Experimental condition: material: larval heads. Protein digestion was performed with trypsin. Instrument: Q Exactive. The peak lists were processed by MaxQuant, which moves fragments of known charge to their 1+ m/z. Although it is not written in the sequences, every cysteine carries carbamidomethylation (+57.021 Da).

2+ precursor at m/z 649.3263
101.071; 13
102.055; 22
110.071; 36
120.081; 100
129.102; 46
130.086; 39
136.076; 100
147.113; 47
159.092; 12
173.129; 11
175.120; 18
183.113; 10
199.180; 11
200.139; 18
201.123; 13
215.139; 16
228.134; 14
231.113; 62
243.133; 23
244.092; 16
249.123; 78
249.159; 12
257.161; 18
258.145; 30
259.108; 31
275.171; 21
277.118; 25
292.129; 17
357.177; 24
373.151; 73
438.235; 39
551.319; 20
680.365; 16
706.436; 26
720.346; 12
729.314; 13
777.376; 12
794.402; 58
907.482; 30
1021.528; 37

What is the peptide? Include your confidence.
EFNLNELYQK
Confidence in the match: 0.99
Other contenders: none in contention

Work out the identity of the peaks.
ion	m/z
Q immonium	101.071
a1	102.055
F immonium	120.081
y1-18	129.102
y1-17	130.086
Y immonium	136.076
y1	147.113
internal-NL-28	200.139
internal-EL-28	215.139
internal-NL	228.134
internal-EL	243.133
internal-NE	244.092
a2	249.123
y2-18	257.161
y2-17	258.145
b2-18	259.108
y2	275.171
b2	277.118
internal-YQ	292.129
internal-LNE	357.177
b3-18	373.151
y3	438.235
y4	551.319
y5	680.365
b6-18	729.314
y6-17	777.376
y6	794.402
y7	907.482
y8	1021.528

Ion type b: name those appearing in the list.
b2.

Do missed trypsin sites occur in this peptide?
Missed cleavages: none.

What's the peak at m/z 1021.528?
Assignment for m/z 1021.528: y8, i.e. the last 8 residues (NLNELYQK), charge 1+.